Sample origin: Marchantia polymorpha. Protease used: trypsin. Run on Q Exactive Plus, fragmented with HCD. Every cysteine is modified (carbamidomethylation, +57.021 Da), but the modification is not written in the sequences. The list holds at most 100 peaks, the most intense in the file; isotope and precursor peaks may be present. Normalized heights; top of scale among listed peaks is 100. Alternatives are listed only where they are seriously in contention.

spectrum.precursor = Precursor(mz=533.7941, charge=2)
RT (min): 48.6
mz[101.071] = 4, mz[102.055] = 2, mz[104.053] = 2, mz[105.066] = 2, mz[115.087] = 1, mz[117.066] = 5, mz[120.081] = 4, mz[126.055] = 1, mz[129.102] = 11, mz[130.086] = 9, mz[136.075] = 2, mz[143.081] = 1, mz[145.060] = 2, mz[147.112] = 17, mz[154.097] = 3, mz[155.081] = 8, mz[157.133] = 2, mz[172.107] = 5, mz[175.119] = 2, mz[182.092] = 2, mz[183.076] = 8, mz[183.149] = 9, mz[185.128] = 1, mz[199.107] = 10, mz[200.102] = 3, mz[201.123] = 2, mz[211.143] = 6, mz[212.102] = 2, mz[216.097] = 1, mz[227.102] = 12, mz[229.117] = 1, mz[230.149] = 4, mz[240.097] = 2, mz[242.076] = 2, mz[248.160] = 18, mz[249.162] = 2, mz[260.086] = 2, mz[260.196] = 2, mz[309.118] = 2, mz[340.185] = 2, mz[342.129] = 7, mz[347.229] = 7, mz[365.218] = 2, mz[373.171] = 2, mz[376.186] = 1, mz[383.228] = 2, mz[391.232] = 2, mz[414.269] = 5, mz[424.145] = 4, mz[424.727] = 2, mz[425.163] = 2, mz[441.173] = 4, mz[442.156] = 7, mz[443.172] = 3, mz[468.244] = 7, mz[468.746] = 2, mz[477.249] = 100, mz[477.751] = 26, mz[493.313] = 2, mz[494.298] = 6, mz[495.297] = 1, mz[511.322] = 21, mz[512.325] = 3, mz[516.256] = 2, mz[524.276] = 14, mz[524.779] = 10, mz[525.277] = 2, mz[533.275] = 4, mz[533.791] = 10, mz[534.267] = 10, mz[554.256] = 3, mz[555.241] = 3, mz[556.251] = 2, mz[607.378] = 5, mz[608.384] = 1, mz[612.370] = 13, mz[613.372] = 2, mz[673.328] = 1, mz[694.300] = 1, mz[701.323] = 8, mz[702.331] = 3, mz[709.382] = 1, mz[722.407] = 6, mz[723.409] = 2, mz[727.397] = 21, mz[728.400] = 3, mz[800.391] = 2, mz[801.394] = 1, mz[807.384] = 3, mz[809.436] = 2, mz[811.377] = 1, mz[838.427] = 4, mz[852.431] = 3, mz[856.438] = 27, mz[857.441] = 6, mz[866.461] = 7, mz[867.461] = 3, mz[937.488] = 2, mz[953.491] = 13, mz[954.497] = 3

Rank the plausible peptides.
LPEDTPPGLK [confident, 99%]

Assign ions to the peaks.
477.249 y9(2+), 856.438 y8, 477.751 y9(2+) M+1, 727.397 y7, 511.322 y5, 147.112 y1, 612.370 y6, 953.491 y9, 227.102 int PE, 129.102 y1-H2O, 199.107 int TP, 533.791 parent(2+), 183.149 a2, 130.086 y1-NH3, 155.081 int PG, 468.244 y9-H2O(2+), 342.129 int PED, 211.143 b2, 857.441 y8 M+1, 494.298 y5-NH3, 414.269 y4, 838.427 y8-H2O, 512.325 y5 M+1, 728.400 y7 M+1, 807.384 b8, 954.497 y9 M+1, 468.746 y9-H2O(2+) M+1, 613.372 y6 M+1, 102.055 imm. E, 340.185 b3, 260.196 y2, 365.218 int PPGL, 709.382 y7-H2O, 495.297 y5-NH3 M+1

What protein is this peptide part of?
Lipoxygenase (AXG93_223s1240, A0A176W5H8), residues 257 to 266.